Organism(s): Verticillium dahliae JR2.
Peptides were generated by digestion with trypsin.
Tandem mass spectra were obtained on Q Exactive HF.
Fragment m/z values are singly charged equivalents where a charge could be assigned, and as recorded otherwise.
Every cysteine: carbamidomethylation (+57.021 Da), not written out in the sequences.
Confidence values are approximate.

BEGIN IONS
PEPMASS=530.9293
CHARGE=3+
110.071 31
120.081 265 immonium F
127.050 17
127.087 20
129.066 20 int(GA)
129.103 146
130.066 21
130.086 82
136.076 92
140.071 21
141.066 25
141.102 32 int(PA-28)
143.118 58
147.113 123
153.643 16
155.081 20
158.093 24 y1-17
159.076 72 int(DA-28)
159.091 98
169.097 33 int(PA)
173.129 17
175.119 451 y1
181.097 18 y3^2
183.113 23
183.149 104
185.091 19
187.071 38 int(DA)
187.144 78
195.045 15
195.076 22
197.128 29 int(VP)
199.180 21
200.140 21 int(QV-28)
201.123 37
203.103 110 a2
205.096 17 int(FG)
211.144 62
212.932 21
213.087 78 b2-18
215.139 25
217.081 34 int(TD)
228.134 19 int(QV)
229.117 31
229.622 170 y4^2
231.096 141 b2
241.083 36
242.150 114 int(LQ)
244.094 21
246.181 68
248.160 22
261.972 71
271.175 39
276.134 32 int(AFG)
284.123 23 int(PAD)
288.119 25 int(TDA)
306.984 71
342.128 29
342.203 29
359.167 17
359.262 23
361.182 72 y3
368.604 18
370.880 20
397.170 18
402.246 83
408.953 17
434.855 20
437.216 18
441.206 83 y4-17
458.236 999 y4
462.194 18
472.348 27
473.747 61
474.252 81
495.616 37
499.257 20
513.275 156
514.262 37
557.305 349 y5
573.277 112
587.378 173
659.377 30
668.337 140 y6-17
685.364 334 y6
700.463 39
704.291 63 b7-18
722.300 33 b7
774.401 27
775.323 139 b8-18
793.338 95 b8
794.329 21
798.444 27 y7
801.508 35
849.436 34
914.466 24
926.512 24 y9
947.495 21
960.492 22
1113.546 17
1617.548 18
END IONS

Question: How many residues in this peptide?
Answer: It has 15 residues.

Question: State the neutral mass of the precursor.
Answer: Taking the proton mass 1.00728 off the m/z and then multiplying by 3 gives 1589.766 Da.

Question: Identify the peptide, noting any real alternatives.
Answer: {"TETDAFGALQVPADR": "99%"}